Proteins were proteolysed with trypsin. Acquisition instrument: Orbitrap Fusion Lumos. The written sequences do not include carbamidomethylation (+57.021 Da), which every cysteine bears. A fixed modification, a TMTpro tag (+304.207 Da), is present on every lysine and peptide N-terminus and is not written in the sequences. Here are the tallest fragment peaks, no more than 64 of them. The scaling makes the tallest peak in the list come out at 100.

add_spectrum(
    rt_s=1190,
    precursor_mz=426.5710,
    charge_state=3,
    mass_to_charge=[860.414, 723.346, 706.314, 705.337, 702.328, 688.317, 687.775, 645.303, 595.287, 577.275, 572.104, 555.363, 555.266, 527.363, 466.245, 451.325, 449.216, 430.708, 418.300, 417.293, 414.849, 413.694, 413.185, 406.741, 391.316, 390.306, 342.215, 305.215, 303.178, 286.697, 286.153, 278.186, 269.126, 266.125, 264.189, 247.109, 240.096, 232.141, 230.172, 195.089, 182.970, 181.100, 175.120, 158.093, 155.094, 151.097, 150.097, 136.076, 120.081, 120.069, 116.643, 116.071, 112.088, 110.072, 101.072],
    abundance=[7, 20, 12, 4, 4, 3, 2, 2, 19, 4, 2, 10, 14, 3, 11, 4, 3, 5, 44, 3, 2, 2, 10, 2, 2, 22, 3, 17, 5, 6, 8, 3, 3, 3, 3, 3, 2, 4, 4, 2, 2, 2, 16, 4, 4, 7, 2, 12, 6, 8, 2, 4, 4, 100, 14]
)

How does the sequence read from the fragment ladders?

Taking the precursor at m/z 426.5710 with its charge of 3+, we get a neutral mass of 1276.691 Da.

y-ion ladder, read starting at the C-terminus, from H2O plus a proton (19.018):
y1 175.120: +156.102 = R
y2 303.178: +128.058 = Q
y3 466.245: +163.067 = Y
y4 595.287: +129.042 = E
y5 723.346: +128.059 = Q
y6 860.414: +137.068 = H
From: last y ion; to: whole peptide (MH+); difference: 417.28 = L/I with the terminal +304.21

b series, read from the N-terminus, starting from a proton (1.007):
b1 418.300: +417.293 = L/I with the terminal +304.21
b2 555.363: +137.063 = H

Sequence matched: LHQEYQR (theoretical mass 1276.685 Da). Telling L from I takes more than these masses.

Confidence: 99%
Fragment assignments:
m/z 110.07: immonium H
m/z 418.30: b1+
m/z 390.31: a1+
m/z 723.35: y5+
m/z 595.29: y4+
m/z 305.22: cleaved tag
m/z 175.12: y1+
m/z 101.07: immonium Q
m/z 136.08: immonium Y
m/z 706.31: y5-NH3+
m/z 466.25: y3+
m/z 555.36: b2+
m/z 286.15: y2-NH3+
m/z 860.41: y6+
m/z 430.71: y6++
m/z 303.18: y2+
m/z 577.28: y4-H2O+
m/z 158.09: y1-NH3+
m/z 705.34: y5-H2O+
m/z 112.09: immonium R-NH3
m/z 449.22: y3-NH3+
m/z 527.36: a2+
m/z 266.13: HQ internal
m/z 278.19: b2++
m/z 342.22: b3++
m/z 406.74: b4++